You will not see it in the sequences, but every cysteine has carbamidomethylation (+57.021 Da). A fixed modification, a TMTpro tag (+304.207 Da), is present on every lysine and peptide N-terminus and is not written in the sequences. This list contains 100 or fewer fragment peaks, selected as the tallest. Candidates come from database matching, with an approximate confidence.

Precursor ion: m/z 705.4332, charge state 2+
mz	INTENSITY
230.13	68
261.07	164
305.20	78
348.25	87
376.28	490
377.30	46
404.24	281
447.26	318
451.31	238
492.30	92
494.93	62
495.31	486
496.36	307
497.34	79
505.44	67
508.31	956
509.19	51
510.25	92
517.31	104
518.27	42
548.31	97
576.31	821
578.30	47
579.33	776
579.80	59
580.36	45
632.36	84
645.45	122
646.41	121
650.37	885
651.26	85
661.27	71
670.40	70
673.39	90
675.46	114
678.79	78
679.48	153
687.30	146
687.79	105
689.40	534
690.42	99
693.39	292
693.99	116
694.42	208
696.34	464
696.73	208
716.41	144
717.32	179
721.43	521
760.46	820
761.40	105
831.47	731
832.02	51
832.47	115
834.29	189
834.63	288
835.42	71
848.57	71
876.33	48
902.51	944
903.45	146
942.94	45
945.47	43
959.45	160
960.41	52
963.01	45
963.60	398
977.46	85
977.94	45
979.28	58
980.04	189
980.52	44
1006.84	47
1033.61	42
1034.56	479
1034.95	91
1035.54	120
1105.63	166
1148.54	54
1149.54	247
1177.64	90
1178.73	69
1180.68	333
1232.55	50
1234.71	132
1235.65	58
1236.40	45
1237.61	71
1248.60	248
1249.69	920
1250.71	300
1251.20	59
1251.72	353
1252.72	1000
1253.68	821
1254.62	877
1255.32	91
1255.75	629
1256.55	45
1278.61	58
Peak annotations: 348.25 (a1+), 376.28 (b1+), 377.30 (b1+ iso1), 447.26 (b2+), 451.31 (y1+), 508.31 (y2+), 509.19 (y2+ iso1), 548.31 (a3+), 576.31 (b3+), 579.33 (y3+), 632.36 (y4-H2O+), 650.37 (y4+), 651.26 (y4+ iso1), 689.40 (b4+), 690.42 (b4+ iso1), 696.34 (precursor-H2O++), 721.43 (y5+), 760.46 (b5+), 761.40 (b5+ iso1), 831.47 (b6+), 834.63 (y6+), 902.51 (b7+), 903.45 (b7+ iso1), 945.47 (y7-H2O+), 959.45 (b8+), 960.41 (b8+ iso1), 963.60 (y7+), 1034.56 (y8+)
Suggested sequence: AAELAAAGK
Confidence: very high
Formula: C50[13C]14H110N12[15N]4O18; Precursor mass error: -1.2 ppm; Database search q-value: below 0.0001; Protein: Pseudouridine synthase (KY5_2053c, A0A291Q5Q8); Position in protein: 65-73; Observed mass: 1408.852 Da

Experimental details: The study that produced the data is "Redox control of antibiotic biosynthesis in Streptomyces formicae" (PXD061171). Taxon: Streptomyces formicae. Sample details: material: whole-cell biomass; medium: SFM agar; time: 5 days growth. Proteins were digested with trypsin. Mass spectrometer: Orbitrap Eclipse. Fragmentation method: CID. Low-resolution MS/MS; allow 0.5 m/z on fragment masses.